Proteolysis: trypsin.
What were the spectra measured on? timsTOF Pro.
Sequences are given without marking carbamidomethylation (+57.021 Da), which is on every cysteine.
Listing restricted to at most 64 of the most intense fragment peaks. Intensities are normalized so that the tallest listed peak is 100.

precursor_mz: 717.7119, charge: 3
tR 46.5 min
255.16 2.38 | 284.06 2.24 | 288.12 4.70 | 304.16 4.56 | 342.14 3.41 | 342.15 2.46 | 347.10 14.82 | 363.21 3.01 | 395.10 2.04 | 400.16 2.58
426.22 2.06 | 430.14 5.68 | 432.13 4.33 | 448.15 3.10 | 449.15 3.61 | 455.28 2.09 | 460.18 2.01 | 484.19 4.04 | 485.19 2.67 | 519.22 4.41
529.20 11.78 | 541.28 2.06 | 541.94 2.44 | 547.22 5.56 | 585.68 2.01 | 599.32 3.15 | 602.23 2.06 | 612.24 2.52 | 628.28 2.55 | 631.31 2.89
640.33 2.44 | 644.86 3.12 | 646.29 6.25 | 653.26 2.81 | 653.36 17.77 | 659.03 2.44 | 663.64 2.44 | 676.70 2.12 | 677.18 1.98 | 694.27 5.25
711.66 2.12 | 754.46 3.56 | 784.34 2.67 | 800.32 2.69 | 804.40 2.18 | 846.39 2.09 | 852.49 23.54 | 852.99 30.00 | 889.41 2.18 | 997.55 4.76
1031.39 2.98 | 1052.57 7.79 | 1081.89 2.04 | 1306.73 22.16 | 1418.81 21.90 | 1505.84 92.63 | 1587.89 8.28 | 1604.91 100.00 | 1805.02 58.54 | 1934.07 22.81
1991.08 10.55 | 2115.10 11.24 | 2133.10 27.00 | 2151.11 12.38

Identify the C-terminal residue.
Arginine, i.e. R.

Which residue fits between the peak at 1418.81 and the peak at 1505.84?
Delta = 87.03; match: serine (S) (residue mass 87.03).

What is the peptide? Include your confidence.
CGETVVSLPRPPTVKPEER - 99%

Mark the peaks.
{"y14": 1604.91, "y13": 1505.84, "y16": 1805.02, "y15(2+) isotope": 852.99, "y15(2+)": 852.49, "y17": 1934.07, "y12": 1418.81, "y11(2+)": 653.36, "b3": 347.10, "prec": 2151.11, "b5-H2O": 529.20, "y18": 1991.08, "y14-NH3": 1587.89, "y9": 1052.57, "b6": 646.29, "b4-H2O": 430.14, "b5": 547.22, "int(GET)": 288.12, "y2": 304.16, "a5": 519.22, "b4": 448.15, "b6-H2O": 628.28, "b8": 846.39, "b10-H2O(2+)": 541.28}

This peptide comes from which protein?
Prothrombin (A0A8C1TTI4, Cyprinus carpio), residues 205 to 223; it is shared, with other genes numbering 4.